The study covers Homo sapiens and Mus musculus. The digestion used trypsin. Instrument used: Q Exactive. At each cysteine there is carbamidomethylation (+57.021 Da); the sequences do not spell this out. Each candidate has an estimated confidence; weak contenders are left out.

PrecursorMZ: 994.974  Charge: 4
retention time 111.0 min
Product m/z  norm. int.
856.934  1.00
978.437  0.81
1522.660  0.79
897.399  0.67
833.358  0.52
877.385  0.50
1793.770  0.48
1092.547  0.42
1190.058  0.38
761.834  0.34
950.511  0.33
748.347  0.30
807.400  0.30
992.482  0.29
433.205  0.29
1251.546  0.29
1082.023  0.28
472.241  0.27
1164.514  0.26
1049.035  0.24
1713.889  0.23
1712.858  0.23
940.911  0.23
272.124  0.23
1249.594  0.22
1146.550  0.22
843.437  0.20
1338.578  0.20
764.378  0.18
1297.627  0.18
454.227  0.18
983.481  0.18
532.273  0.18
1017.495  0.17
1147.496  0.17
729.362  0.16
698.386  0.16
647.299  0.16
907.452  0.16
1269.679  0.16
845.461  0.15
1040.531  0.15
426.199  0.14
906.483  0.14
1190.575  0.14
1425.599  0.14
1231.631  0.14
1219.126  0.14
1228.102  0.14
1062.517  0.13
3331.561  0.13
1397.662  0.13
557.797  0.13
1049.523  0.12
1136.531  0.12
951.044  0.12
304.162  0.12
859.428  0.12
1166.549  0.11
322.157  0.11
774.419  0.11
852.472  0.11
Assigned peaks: 272.124 is AAE internal; 304.162 is y(2); 322.157 is a(2); 426.199 is PGAAE internal; 433.205 is y(3); 472.241 is b(8)-17(2+); 532.273 is y(4); 647.299 is y(5); 729.362 is b(13)(2+); 748.347 is y(6); 761.834 is y(13)(2+); 807.400 is b(15)(2+); 856.934 is b(16)(2+); 877.385 is y(7); 897.399 is y(16)(2+); 940.911 is y(17)(2+); 978.437 is y(8); 983.481 is b(19)-18(2+); 992.482 is b(19)(2+); 1040.531 is b(20)-17(2+); 1049.035 is b(20)(2+); 1092.547 is b(21)(2+); 1147.496 is y(9)-17; 1164.514 is y(9); 1228.102 is b(24)(2+); 1251.546 is y(10); 1338.578 is y(11); 1425.599 is y(12); 1522.660 is y(13); 1712.858 is b(16); 1793.770 is y(16)
Best candidate: WYKEAKPGAAEPEVGVPSSLSPSSPSSSWTETDVEER
Certainty: 99%
Modifications: none; Chemical formula: C174H262N44O63; Protein: 2',5'-phosphodiesterase 12 (PDE12, Q6L8Q7); Taxon: Homo sapiens; Observed mass: 3975.867 Da